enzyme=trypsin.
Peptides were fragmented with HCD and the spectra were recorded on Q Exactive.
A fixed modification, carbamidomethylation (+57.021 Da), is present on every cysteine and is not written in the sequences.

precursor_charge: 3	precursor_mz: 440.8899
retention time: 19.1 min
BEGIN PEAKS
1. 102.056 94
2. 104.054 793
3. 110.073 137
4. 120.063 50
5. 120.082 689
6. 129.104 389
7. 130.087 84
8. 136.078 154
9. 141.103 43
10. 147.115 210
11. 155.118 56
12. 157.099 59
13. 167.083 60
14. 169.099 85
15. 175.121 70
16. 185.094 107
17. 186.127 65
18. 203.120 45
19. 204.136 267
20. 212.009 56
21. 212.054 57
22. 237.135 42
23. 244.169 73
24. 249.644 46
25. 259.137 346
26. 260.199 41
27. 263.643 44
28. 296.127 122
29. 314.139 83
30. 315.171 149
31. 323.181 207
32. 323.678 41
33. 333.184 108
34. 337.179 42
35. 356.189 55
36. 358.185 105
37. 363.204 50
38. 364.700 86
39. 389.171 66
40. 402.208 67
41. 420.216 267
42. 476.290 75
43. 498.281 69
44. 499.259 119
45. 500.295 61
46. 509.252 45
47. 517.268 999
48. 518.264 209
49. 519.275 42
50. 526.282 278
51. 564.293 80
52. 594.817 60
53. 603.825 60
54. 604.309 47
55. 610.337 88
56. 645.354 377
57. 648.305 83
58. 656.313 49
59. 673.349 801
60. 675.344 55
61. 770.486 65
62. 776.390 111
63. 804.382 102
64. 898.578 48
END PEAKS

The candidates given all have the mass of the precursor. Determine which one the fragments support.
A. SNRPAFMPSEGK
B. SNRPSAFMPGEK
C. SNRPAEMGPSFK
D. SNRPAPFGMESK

Answer A: SNRPAFMPSEGK. Series b and y, matched ions: 12 for A, 2 for B, 4 for C and 4 for D.

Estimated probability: 0.99
Assigned peaks: 147.115 [y(1)] | 204.136 [y(2)] | 333.184 [y(3)] | 420.216 [y(4)] | 517.268 [y(5)] | 259.137 [y(5)^2] | 648.305 [y(6)] | 358.185 [b(3)] | 526.282 [b(5)] | 263.643 [b(5)^2] | 673.349 [b(6)] | 337.179 [b(6)^2] | 804.382 [b(7)] | 129.104 [y(1)-H2O] | 130.087 [y(1)-NH3] | 186.127 [y(2)-H2O] | 315.171 [y(3)-H2O] | 402.208 [y(4)-H2O] | 499.259 [y(5)-H2O] | 509.252 [b(5)-NH3] | 656.313 [b(6)-NH3] | 498.281 [a(5)] | 645.354 [a(6)] | 141.103 [int(PA-CO)] | 157.099 [int(PS-CO)] | 167.083 [int(PS-H2O)] | 169.099 [int(PA)] | 185.094 [int(PS)] | 296.127 [int(PSE-H2O)] | 314.139 [int(PSE)] | 102.056 [imm. E] | 104.054 [imm. M] | 120.082 [imm. F]